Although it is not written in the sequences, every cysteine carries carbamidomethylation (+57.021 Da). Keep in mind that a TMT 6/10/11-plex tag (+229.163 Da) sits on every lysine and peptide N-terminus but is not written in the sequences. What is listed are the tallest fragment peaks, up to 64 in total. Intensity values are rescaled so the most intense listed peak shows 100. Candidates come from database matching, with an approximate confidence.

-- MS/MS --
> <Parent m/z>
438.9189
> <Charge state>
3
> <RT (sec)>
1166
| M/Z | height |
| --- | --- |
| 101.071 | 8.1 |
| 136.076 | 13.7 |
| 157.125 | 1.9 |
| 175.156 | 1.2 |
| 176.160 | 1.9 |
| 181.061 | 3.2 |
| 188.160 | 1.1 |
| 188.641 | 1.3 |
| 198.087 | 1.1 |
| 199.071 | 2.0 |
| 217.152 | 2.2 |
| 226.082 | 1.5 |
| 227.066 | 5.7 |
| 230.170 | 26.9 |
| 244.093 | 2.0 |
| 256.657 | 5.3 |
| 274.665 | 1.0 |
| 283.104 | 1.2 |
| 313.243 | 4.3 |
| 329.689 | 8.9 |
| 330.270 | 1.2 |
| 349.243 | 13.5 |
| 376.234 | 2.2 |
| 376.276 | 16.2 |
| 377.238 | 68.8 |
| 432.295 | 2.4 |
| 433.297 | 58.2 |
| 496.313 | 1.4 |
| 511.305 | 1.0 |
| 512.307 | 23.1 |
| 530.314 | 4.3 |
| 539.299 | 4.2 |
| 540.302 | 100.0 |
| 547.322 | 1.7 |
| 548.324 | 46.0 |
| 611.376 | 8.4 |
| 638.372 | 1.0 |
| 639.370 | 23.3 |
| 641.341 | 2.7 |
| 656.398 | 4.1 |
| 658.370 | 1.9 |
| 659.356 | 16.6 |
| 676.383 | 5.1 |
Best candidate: FYVQDGK
P(correct): 0.99
Alternatives: nothing close
Elemental formula: C56[13C]8H97N11[15N]2O16 | Calculated monoisotopic mass: 1313.7385 Da | Explained intensity: 90% | Bonds covered: 6 of 6 | Protein: Glucanase (CTHT_0031000, G0S477) | Position in protein: 325-331 | Precursor neutral mass: 1313.735 Da
Fragment matches:
imm. Q	101.07
imm. Y	136.08
y1^2	188.64
y2^2	217.15
tag ion	230.17
internal QD	244.09
y3^2	274.67
y4-H2O^2	329.69
a1	349.24
y1	376.28
b1	377.24
y2	433.30
a2	512.31
y3-H2O	530.31
b2	540.30
y3	548.32
a3	611.38
b3	639.37
y4-H2O	658.37
y4-NH3	659.36
y4	676.38

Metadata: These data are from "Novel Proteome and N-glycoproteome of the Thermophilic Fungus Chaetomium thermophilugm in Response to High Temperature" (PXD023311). Sample organism: Thermochaetoides thermophila. Experimental condition: strain: CGMCC 3.17990; material: mycelium; medium: CCM medium; time: 3 days growth; temperature: 30, 50 and 55 °C mixed in one TMT set; fraction: 9. Digested with trypsin. The spectra come from Q Exactive Plus, and fragmentation was by HCD.